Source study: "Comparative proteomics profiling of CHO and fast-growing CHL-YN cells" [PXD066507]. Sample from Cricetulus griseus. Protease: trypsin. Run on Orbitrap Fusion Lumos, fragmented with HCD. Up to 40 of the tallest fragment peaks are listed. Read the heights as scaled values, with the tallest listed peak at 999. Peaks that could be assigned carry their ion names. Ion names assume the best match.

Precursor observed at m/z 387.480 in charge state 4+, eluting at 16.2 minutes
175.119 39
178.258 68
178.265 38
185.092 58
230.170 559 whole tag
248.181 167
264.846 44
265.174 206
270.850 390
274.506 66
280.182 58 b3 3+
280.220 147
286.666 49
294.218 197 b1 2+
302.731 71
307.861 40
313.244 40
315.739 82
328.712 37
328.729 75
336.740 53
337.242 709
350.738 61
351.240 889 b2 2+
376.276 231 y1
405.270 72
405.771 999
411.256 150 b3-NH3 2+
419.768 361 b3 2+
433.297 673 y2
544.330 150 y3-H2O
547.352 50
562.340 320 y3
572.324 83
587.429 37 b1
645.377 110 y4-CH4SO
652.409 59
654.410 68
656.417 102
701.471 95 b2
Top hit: [+229.1629]-K[+229.1629]NHM[+15.9949]EGK[+229.1629], 99%
Modifications: a TMT 6/10/11-plex tag on the N-terminus, a TMT 6/10/11-plex tag on K1, oxidation on M4 and a TMT 6/10/11-plex tag on K7
Elemental formula: C58[13C]12H118N15[15N]3O18S
Share of listed intensity explained: 50%
Cleavages seen: 6 of 6
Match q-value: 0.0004
Residues the ladder does not order: none